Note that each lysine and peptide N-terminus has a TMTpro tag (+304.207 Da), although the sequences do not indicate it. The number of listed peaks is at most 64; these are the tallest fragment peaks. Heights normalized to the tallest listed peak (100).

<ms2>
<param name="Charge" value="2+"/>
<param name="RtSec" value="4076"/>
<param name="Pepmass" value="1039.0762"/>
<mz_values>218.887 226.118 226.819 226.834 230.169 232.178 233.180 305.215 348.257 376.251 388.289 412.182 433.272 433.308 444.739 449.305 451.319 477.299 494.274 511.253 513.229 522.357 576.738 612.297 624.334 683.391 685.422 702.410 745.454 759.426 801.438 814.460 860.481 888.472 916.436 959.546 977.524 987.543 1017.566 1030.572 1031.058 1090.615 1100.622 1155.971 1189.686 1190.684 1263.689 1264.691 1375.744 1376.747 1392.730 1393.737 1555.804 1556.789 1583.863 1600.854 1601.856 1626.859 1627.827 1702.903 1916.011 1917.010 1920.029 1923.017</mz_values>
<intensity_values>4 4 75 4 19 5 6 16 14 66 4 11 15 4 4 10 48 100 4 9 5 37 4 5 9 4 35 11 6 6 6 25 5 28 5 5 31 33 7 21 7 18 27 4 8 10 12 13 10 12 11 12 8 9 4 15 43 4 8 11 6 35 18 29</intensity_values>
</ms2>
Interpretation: ATPQGEVLYEYAK
P(correct): 99%
Mods: only the fixed ones
Chemical formula: C83[13C]14H151N17[15N]4O28
Monoisotopic mass: 2076.1389 Da
Precursor mass error: -0.5 ppm
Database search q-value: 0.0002
Order not fixed by the main ion series: P3-Q4
Labelled peaks: int(PQ) (226.12); intact tag (305.22); a1 (348.26); b1 (376.25); int(PQGE) (412.18); y1-H2O (433.31); a2 (449.31); y1 (451.32); b2 (477.30); int(PQGEV) (511.25); y2 (522.36); int(PQGEVL) (624.33); y3 (685.42); b4 (702.41); b5 (759.43); y4 (814.46); a6 (860.48); b6 (888.47); a7 (959.55); y5 (977.52); b7 (987.54); parent-NH3 2+ (1030.57); y6 (1090.62); b8 (1100.62); y7 (1189.69); y7 M+1 (1190.68); b9 (1263.69); b9 M+1 (1264.69); y9 (1375.74); y9 M+1 (1376.75); b10 (1392.73); b10 M+1 (1393.74); b11 (1555.80); y11 (1600.85)

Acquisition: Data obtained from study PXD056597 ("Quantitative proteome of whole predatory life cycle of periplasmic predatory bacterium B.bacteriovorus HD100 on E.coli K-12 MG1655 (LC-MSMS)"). The sample analysed here came from Bdellovibrio bacteriovorus HD100. The sample: strain: HD100 and K-12 MG1655; material: cell pellet; genotype: wild type; medium: Ca/HEPES buffer. Digestion enzyme: trypsin. Acquisition instrument: Orbitrap Fusion Lumos.